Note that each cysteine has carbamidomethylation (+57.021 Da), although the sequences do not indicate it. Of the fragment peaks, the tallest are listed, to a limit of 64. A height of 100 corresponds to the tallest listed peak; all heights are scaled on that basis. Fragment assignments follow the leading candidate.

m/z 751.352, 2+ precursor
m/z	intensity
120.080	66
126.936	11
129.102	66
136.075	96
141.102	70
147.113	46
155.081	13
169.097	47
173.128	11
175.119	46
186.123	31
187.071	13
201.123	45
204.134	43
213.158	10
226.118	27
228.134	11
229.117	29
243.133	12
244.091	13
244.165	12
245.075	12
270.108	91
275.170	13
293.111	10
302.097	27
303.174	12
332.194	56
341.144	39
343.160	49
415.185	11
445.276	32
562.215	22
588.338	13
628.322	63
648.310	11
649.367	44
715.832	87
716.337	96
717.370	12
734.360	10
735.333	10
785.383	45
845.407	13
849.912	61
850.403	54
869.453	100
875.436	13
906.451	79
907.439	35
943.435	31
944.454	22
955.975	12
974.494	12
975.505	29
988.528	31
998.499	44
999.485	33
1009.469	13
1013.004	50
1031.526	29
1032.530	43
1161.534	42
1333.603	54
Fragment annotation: 147.113 -> y1; 204.134 -> y2; 275.170 -> y3; 332.194 -> y4; 445.276 -> y5; 649.367 -> y7; 869.453 -> y9; 998.499 -> y10; 1333.603 -> y13; 715.832 -> y14++; 169.097 -> b2; 226.118 -> b3; 341.144 -> b4; 129.102 -> y1-H2O; 186.123 -> y2-H2O; 141.102 -> a2; 270.108 -> internal-PGD; 562.215 -> internal-PGDYE; 120.080 -> Imm-F; 136.075 -> Imm-Y; 716.337 -> y14++ isotope
Best candidate: APGDYEGYGFLGAGK
Assignment confidence: firm
Alternatives: none
Modifications: none | Molecular formula: C69H96N16O22 | Explained intensity: 51% | Backbone bonds with an ion: 12 of 14 | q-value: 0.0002 | Residues whose order the peaks leave open: G7-Y8, G9-F10

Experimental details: Digest: trypsin. Precursor fragmentation: HCD.